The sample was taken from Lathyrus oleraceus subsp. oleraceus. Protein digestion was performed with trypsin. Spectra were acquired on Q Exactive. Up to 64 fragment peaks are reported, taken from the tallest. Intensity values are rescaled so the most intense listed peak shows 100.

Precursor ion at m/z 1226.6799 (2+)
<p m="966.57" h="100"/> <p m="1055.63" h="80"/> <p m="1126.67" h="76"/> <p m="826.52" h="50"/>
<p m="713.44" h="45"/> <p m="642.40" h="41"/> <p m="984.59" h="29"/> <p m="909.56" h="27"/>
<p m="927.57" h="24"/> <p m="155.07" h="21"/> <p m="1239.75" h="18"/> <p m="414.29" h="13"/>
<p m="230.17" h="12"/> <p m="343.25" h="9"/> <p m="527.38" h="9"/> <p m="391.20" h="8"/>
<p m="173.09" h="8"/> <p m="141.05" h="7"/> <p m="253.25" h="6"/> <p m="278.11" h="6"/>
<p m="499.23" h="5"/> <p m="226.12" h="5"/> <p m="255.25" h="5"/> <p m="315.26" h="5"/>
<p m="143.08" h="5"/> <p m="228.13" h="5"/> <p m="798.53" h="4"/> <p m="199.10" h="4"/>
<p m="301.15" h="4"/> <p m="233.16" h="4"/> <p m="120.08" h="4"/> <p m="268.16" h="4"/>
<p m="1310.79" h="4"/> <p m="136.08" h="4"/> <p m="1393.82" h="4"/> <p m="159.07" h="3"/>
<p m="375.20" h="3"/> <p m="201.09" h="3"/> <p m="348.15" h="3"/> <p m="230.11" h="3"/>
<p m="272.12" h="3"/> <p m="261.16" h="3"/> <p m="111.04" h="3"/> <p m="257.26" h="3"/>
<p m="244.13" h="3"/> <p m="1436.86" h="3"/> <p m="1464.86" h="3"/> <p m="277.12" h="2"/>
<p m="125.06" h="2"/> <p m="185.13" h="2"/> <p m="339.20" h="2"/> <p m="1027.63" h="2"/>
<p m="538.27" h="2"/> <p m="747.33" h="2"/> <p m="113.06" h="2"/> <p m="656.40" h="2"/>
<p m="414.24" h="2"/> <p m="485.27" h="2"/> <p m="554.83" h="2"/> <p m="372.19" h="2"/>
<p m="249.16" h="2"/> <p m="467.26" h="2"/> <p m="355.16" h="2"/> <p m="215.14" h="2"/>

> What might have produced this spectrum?
[TMT6plex]-IAIDAITGAAIATAAEFINYLT (prob. 99%)

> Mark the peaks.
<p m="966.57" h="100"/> [b8-H2O] <p m="1055.63" h="80"/> [b9] <p m="1126.67" h="76"/> [b10] <p m="826.52" h="50"/> [b6]
<p m="713.44" h="45"/> [b5] <p m="642.40" h="41"/> [b4] <p m="984.59" h="29"/> [b8] <p m="909.56" h="27"/> [b7-H2O]
<p m="927.57" h="24"/> [b7] <p m="155.07" h="21"/> [none] <p m="1239.75" h="18"/> [b11] <p m="414.29" h="13"/> [b2]
<p m="230.17" h="12"/> [cleaved tag] <p m="343.25" h="9"/> [b1] <p m="527.38" h="9"/> [b3] <p m="391.20" h="8"/> [int(INY)]
<p m="173.09" h="8"/> [none] <p m="141.05" h="7"/> [none] <p m="253.25" h="6"/> [none] <p m="278.11" h="6"/> [int(NY)]
<p m="499.23" h="5"/> [none] <p m="226.12" h="5"/> [int(ATA-H2O)] <p m="255.25" h="5"/> [none] <p m="315.26" h="5"/> [a1]
<p m="143.08" h="5"/> [none] <p m="228.13" h="5"/> [int(IN)] <p m="798.53" h="4"/> [a6] <p m="199.10" h="4"/> [none]
<p m="301.15" h="4"/> [int(TGAA)] <p m="233.16" h="4"/> [int(FI-CO)] <p m="120.08" h="4"/> [immonium F] <p m="268.16" h="4"/> [none]
<p m="1310.79" h="4"/> [b12] <p m="136.08" h="4"/> [immonium Y] <p m="1393.82" h="4"/> [b13-H2O] <p m="159.07" h="3"/> [none]
<p m="375.20" h="3"/> [int(FIN)] <p m="201.09" h="3"/> [int(AE)] <p m="348.15" h="3"/> [int(AEF)] <p m="230.11" h="3"/> [int(TGA)]
<p m="272.12" h="3"/> [int(AAE)] <p m="261.16" h="3"/> [int(FI)] <p m="111.04" h="3"/> [none] <p m="257.26" h="3"/> [none]
<p m="244.13" h="3"/> [int(ATA)] <p m="1436.86" h="3"/> [none] <p m="1464.86" h="3"/> [b14-H2O] <p m="277.12" h="2"/> [int(EF)]
<p m="125.06" h="2"/> [none] <p m="185.13" h="2"/> [int(AI)] <p m="339.20" h="2"/> [none] <p m="1027.63" h="2"/> [a9]
<p m="538.27" h="2"/> [int(FINY)] <p m="747.33" h="2"/> [none] <p m="113.06" h="2"/> [none] <p m="656.40" h="2"/> [none]
<p m="414.24" h="2"/> [none] <p m="485.27" h="2"/> [none] <p m="554.83" h="2"/> [none] <p m="372.19" h="2"/> [none]
<p m="249.16" h="2"/> [none] <p m="467.26" h="2"/> [none] <p m="355.16" h="2"/> [none] <p m="215.14" h="2"/> [y2-H2O]

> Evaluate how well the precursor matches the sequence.
Error -0.5 ppm vs. calculated m/z 1226.6805.

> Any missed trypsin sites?
Zero.